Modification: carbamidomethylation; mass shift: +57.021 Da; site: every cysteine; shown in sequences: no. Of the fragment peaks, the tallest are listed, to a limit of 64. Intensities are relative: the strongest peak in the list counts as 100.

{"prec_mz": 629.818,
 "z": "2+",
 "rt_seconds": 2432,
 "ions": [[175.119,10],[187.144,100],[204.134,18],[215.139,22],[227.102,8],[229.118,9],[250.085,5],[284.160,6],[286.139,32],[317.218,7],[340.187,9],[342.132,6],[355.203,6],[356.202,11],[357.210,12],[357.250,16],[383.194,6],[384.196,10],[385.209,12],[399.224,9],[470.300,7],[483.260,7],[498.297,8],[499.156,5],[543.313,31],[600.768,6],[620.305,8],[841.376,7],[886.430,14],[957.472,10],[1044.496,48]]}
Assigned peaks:
ion	m/z
y2	204.134
y3	317.218
y5	543.313
y8	886.430
y10	1044.496
b2	215.139
b3-H2O	284.160
a2	187.144
int. PE	227.102
int. PEI	340.187
int. DPE	342.132
Shortlist:
#1 TISANNDPEIGK, 0.99
PTMs: none | Elemental formula: C52H87N15O21 | Calculated mass: 1257.6201 Da | Cleavages seen: 5 of 11 | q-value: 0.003 | Source protein: Chaperonin GroEL (groEL, O67943) | Protein positions: 149-160 | Organism: Aquifex aeolicus | Observed mass: 1257.621 Da | Specificity: one end was not made by the enzyme

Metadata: Sample species: Aquifex aeolicus. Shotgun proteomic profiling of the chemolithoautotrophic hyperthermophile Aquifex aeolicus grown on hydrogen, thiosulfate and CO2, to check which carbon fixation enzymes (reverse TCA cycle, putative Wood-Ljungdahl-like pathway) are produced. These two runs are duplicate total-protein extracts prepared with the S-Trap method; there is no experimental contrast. Sample details: strain: VF5; material: cells; medium: SME mineral medium with thiosulfate under H2/CO2; time: late exponential phase; extract: total protein extract (5% SDS), S-Trap digestion. Proteins were subjected to digestion with trypsin. Instrument and fragmentation method: Q Exactive, HCD.